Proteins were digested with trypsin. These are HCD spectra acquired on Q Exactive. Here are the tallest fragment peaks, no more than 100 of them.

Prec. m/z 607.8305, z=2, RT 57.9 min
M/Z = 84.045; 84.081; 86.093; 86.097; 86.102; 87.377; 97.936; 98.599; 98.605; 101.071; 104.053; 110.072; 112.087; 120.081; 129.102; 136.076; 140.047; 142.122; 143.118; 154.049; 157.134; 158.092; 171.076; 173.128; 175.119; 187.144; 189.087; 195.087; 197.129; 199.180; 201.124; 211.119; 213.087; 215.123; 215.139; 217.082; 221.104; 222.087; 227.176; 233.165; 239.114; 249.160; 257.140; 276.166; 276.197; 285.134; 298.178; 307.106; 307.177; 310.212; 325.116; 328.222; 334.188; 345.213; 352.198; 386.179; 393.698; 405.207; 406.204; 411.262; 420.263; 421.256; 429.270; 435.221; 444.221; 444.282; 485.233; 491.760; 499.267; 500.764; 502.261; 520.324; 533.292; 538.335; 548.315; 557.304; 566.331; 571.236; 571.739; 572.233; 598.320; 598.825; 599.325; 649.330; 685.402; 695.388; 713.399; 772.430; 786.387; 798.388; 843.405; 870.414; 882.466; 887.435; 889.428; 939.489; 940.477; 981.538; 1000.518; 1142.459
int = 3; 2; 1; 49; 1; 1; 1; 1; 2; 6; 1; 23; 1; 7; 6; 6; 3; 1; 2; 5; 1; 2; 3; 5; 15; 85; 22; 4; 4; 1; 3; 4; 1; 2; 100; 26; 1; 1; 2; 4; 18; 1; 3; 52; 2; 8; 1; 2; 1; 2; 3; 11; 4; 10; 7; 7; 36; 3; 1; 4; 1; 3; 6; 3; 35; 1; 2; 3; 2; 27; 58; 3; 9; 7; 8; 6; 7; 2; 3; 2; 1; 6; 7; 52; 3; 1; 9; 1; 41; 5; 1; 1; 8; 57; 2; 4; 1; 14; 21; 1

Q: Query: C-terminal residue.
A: Residue: arginine (R).

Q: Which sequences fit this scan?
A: TLITHFPETR - confident, 99%

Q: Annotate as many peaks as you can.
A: {"imm. E-H2O": 84.05, "imm. L/I": 86.10, "imm. H": 110.07, "imm. R-NH3": 112.09, "imm. F": 120.08, "y1-NH3": 158.09, "y1": 175.12, "a2": 187.14, "b2-H2O": 197.13, "int(LI-CO)": 199.18, "int(TH-CO)": 211.12, "b2": 215.14, "int(TH-H2O)": 221.10, "int(LI)": 227.18, "int(TH)": 239.11, "int(HF-CO)": 257.14, "y2": 276.17, "int(HF)": 285.13, "b3-H2O": 310.21, "b3": 328.22, "int(ITH-H2O)": 334.19, "int(ITH)": 352.20, "int(THF)": 386.18, "y6++": 393.70, "y3": 405.21, "b4-H2O": 411.26, "b4": 429.27, "y7++": 444.22, "y4-NH3": 485.23, "y8-H2O++": 491.76, "int(ITHF)": 499.27, "y8++": 500.76, "y4": 502.26, "a5": 538.34, "b5-H2O": 548.32, "y9++": 557.30, "b5": 566.33, "prec-H2O++": 598.83, "prec-H2O++ M+1": 599.33, "y5": 649.33, "a6": 685.40, "b6-H2O": 695.39, "b6": 713.40, "y6": 786.39, "y7-NH3": 870.41, "y7": 887.44, "b8": 939.49, "y8": 1000.52}